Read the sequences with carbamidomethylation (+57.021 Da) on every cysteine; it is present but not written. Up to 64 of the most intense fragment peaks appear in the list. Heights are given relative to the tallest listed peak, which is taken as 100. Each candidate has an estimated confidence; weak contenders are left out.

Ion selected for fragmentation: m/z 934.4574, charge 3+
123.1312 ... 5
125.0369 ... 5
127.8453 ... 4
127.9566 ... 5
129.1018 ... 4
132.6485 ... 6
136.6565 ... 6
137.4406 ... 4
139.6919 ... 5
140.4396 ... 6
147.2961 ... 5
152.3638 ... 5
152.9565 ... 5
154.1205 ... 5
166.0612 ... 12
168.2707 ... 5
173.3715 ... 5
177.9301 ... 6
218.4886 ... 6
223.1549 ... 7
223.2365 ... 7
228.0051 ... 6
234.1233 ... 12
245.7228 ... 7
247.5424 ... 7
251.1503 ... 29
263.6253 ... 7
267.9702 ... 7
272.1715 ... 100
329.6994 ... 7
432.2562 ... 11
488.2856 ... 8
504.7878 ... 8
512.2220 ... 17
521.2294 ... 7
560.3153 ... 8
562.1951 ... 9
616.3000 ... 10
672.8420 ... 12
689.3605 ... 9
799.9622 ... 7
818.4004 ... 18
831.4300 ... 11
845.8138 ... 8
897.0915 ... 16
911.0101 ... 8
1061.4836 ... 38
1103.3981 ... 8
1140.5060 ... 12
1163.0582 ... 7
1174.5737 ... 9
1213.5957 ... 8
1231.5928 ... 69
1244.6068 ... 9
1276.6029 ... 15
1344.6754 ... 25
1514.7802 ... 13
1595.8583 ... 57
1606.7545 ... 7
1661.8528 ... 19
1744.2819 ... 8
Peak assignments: y3 432.2562 | y4 560.3153 | y5 689.3605 | y6 818.4004 | y8 1061.4836 | y9 1174.5737 | y10 1231.5928 | y10^2 616.3000 | y11 1344.6754 | y11^2 672.8420 | y13 1514.7802 | y14 1661.8528 | y14^2 831.4300 | b2 251.1503 | b9^2 521.2294 | b10 1140.5060 | y1-H2O 129.1018 | b9-H2O^2 512.2220 | a2 223.1549
Likeliest peptide: IHNGDM(ox)QQTVFGILGINEEEQREK
Estimated probability: 0.99
Modified residues: oxidation on M6 | Chemical formula: C118H189N35O42S | Theoretical neutral mass: 2800.3450 Da | Precursor mass error: +1.9 ppm | Bond coverage: 12 of 23 | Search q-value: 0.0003 | Protein match: Aspartate--tRNA ligase (aspS, Q8XCI7) | Residues: 490-513 | Residues whose order the peaks leave open: I1-H2, N3-T9, G12-I13, N17-E18, R22-K24

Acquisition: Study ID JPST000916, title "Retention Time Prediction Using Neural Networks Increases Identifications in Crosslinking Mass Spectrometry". This one is from Escherichia coli. Sample conditions: material: Fanconi anaemia monoubiquitin ligase complex; extract: SCX fractionation; fraction: SCX 25 to 28. For digestion, trypsin was used. MS used: Q Exactive.